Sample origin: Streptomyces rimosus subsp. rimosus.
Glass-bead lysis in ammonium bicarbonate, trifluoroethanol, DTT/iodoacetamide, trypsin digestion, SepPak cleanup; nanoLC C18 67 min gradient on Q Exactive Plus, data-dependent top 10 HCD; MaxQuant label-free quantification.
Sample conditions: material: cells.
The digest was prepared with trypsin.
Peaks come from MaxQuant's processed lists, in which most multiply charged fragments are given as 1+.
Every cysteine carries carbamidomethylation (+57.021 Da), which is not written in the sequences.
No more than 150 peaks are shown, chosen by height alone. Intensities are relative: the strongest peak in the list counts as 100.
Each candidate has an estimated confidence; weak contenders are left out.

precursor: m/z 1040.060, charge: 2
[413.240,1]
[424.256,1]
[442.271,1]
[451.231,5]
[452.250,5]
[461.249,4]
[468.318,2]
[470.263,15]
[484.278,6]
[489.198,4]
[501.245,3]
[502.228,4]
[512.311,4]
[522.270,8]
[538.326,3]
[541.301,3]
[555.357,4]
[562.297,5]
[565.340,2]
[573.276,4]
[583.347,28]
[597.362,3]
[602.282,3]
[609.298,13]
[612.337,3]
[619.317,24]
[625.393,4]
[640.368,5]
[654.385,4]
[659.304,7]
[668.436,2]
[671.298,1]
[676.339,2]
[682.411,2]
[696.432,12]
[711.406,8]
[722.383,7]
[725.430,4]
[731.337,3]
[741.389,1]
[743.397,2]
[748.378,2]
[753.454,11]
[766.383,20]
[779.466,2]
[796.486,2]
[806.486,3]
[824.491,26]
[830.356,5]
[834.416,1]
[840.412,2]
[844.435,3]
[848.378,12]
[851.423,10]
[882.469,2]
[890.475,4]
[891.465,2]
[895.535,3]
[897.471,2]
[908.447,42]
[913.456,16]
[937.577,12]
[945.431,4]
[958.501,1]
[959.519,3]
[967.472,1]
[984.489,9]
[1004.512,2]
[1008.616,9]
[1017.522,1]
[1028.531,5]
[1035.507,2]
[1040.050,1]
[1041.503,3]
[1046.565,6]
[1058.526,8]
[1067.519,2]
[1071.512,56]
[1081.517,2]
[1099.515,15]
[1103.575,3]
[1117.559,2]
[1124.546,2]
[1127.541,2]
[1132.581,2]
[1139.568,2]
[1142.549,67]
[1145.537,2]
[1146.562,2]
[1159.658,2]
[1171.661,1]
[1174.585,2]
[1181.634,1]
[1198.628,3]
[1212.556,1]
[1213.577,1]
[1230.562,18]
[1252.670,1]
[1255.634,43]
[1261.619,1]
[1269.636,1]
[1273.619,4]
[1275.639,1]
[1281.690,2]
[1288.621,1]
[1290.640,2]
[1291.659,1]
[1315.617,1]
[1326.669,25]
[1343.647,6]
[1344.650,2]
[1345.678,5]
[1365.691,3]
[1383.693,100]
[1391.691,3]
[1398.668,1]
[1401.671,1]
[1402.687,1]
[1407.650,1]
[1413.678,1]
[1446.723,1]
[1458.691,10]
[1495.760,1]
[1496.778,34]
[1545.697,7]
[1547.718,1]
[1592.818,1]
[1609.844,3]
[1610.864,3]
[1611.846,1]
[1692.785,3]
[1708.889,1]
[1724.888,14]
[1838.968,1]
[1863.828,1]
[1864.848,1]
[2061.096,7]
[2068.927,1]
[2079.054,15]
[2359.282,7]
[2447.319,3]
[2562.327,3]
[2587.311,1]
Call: AAVIDLLGALAYGELSAFER (almost certain)
Elemental formula: C95H151N23O29
Matched intensity: 60%
Bond coverage: 14 of 19
Protein match: Ferritin-like domain-containing protein (SRIMR7_13695, A0ABY3Z0C8)
Taxon: Streptomyces rimosus
Measured neutral mass: 2078.105 Da
Order taken from the database: A1-I4, F18-R20
What each peak is: 451.231 is y3, 452.250 is b5-18, 470.263 is b5, 522.270 is y4, 565.340 is b6-18, 583.347 is b6, 609.298 is y5, 619.317 is y11-18^2+, 668.436 is a7, 696.432 is b7, 722.383 is y6, 753.454 is b8, 806.486 is b9-18, 824.491 is b9, 851.423 is y7, 908.447 is y8, 937.577 is b10, 1008.616 is b11, 1071.512 is y9, 1124.546 is y10-18, 1142.549 is y10, 1171.661 is b12, 1255.634 is y11, 1326.669 is y12, 1365.691 is y13-18, 1383.693 is y13, 1496.778 is y14, 1592.818 is y15-17, 1609.844 is y15, 1610.864 is b17-18, 1724.888 is y16